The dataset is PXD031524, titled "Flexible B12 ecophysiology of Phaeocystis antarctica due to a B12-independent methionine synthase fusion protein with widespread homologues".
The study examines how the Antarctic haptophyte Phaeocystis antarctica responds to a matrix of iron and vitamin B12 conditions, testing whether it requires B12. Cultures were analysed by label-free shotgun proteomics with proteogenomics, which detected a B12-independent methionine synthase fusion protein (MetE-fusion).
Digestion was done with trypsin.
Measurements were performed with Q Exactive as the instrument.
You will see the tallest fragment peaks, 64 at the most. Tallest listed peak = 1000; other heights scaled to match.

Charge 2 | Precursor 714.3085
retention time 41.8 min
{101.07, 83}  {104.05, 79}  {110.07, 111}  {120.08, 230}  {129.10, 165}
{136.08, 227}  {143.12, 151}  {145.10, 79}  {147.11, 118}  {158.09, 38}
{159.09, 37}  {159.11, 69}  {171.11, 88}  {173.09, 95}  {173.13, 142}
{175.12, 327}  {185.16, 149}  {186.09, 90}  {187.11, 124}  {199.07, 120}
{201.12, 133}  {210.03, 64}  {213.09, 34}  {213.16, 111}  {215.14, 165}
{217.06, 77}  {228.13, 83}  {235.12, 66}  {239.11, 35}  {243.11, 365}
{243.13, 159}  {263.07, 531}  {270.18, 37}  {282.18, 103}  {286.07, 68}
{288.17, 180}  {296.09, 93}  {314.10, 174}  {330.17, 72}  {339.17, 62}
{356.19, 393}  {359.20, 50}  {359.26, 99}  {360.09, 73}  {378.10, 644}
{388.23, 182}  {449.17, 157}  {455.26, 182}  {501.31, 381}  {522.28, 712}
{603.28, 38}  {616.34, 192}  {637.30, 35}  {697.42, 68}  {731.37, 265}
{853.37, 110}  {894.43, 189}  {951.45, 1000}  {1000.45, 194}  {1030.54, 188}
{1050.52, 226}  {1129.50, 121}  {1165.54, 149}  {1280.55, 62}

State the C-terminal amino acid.
Arginine (R).

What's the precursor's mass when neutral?
Computed: 1426.602 Da. Method: (m/z − 1.00728) × 2.

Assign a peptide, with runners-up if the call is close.
M(+15.99)DDVGYDDIGGVR
Probability: 0.99
Next best: nothing close

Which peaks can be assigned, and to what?
mz,ion
175.12,y1
388.23,y4
501.31,y5
616.34,y6
731.37,y7
894.43,y8
951.45,y9
1050.52,y10
1165.54,y11
263.07,b2
378.10,b3
158.09,y1-NH3
199.07,b2-CH4SO
314.10,b3-CH4SO
360.09,b3-H2O
143.12,int IG-CO
171.11,int IG
228.13,int IGG
104.05,immonium M
136.08,immonium Y